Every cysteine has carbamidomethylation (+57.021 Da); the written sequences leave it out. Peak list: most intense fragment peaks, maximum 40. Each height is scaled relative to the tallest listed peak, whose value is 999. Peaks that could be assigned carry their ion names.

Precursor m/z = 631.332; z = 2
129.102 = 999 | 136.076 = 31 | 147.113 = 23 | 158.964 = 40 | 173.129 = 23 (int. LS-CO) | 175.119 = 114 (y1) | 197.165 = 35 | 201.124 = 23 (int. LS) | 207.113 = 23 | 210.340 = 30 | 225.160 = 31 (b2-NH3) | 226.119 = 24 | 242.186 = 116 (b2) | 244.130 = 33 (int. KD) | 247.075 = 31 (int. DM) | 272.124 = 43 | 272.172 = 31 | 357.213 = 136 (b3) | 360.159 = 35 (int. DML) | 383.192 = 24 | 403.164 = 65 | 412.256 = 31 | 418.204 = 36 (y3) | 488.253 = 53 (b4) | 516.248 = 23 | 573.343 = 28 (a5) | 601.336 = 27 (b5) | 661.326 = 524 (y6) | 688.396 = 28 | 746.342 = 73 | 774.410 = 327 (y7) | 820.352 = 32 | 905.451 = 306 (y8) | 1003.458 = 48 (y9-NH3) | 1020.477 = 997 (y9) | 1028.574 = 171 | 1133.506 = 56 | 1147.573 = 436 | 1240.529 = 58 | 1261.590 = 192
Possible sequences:
- LKDMLSGVNER | 99%
Elemental formula: C52H92N16O18S
Monoisotopic mass: 1260.6496 Da
Bonds covered: 6 of 10
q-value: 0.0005
Order taken from the database: L1-K2, S6-V8, N9-E10

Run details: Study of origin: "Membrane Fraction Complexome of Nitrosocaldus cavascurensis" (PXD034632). Organism(s): Candidatus Nitrosocaldus cavascurensis. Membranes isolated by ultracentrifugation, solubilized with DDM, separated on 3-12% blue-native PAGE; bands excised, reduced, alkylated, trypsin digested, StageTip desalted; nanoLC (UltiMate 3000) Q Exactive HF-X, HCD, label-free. Experimental condition: material: cell membrane fraction; medium: freshwater medium with 1 mM ammonium chloride and 1 mM pyruvate; setting: bioreactor batch culture at 68 °C, pH 7.0; extract: n-dodecyl-beta-D-maltoside solubilized membrane proteins, blue-native PAGE gel bands. The digest was prepared with trypsin. Where isotope peaks gave a fragment's charge, it was converted to its singly charged m/z.